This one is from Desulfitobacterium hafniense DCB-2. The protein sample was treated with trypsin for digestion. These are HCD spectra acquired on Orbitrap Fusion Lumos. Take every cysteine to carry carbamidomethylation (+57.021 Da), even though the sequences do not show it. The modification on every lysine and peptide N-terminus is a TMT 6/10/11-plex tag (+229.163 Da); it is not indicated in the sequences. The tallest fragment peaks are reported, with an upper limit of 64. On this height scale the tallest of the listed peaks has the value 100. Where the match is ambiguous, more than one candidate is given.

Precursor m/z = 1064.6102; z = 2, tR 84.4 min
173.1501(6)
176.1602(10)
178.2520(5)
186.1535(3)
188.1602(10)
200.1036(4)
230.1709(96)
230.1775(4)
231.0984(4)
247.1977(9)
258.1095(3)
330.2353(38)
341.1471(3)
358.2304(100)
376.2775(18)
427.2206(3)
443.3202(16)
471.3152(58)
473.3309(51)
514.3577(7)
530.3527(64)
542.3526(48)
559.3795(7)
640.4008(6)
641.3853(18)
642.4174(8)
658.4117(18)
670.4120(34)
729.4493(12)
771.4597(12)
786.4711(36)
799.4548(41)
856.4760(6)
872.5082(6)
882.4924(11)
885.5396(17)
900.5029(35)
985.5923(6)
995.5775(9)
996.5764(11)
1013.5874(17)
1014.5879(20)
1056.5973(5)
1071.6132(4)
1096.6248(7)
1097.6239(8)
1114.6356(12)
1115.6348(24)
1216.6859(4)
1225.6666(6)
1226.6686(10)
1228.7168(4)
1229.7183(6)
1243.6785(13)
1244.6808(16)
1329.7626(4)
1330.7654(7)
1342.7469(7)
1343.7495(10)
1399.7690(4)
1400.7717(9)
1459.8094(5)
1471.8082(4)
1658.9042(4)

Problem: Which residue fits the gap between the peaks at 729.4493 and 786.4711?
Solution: gap=57.0218; residue=glycine (G); residue mass=57.0215

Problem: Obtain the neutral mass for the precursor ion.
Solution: First m/z − 1.00728, then × 2: 2127.206 Da.

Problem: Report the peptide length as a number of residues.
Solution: 16 amino acid residues.

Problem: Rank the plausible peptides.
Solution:
  QLAQETITEVGAQGPK: 0.99

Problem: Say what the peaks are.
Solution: internal AQ at 200.1036; cleaved tag at 230.1709; internal ET at 231.0984; internal QE at 258.1095; a1 at 330.2353; b1 at 358.2304; y1 at 376.2775; a2 at 443.3202; b2 at 471.3152; y2 at 473.3309; a3 at 514.3577; y3 at 530.3527; b3 at 542.3526; y4-18 at 640.4008; y4-17 at 641.3853; a4 at 642.4174; y4 at 658.4117; b4 at 670.4120; y5 at 729.4493; a5 at 771.4597; y6 at 786.4711; b5 at 799.4548; a6 at 872.5082; b6-18 at 882.4924; y7 at 885.5396; b6 at 900.5029; a7 at 985.5923; b7-18 at 995.5775; y8-18 at 996.5764; b7 at 1013.5874; y8 at 1014.5879; b8-18 at 1096.6248; b8-18 isotope at 1097.6239; b8 at 1114.6356; y9 at 1115.6348; b9-18 at 1225.6666; y10 at 1228.7168; y10 isotope at 1229.7183; b9 at 1243.6785; b9 isotope at 1244.6808; y11 at 1329.7626; b10 at 1342.7469; b10 isotope at 1343.7495; b11 at 1399.7690